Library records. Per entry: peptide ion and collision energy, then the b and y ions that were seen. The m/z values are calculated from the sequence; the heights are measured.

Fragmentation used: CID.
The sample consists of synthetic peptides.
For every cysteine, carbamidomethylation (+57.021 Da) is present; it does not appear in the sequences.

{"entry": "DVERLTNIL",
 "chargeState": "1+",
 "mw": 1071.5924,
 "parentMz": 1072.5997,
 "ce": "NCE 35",
 "ions": [[957.573,100,"y8"],[941.505,16,"b8"],[858.504,4,"y7"],[828.421,13,"b7"],[729.462,30,"y6"],[714.378,3,"b6"],[613.330,2,"b5"],[573.361,1,"y5"],[500.246,6,"b4"],[460.277,1,"y4"],[359.229,1,"y3"],[344.145,1,"b3"]]}

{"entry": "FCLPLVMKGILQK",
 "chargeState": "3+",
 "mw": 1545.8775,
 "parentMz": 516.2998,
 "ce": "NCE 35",
 "ions": [[1272.721,1,"b11"],[1159.637,1,"b10"],[1126.702,1,"y10"],[1046.553,1,"b9"],[1029.649,1,"y9"],[989.531,1,"b8"],[916.565,1,"y8"],[861.436,1,"b7"],[817.496,2,"y7"],[730.396,2,"b6"],[700.893,23,"b12^2+"],[700.412,23,"y12^2+"],[686.456,2,"y6"],[631.327,1,"b5"],[620.396,100,"y11^2+"],[580.322,1,"b10^2+"],[563.854,17,"y10^2+"],[558.361,5,"y5"],[523.780,1,"b9^2+"],[518.243,1,"b4"],[501.340,4,"y4"],[495.269,3,"b8^2+"],[458.786,2,"y8^2+"],[421.190,4,"b3"],[409.252,2,"y7^2+"],[388.255,1,"y3"],[343.732,1,"y6^2+"],[308.106,14,"b2"],[275.171,1,"y2"],[251.173,1,"y4^2+"],[194.631,1,"y3^2+"],[147.113,1,"y1"]]}

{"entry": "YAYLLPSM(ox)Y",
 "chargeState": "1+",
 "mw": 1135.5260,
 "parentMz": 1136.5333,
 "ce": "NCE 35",
 "ions": [[973.470,3,"y8"],[955.459,22,"b8"],[902.433,8,"y7"],[808.424,2,"b7"],[739.370,7,"y6"],[721.392,4,"b6"],[626.285,15,"y5"],[624.339,9,"b5"],[513.201,100,"y4"],[511.255,4,"b4"],[416.149,3,"y3"],[398.171,1,"b3"],[329.117,4,"y2"]]}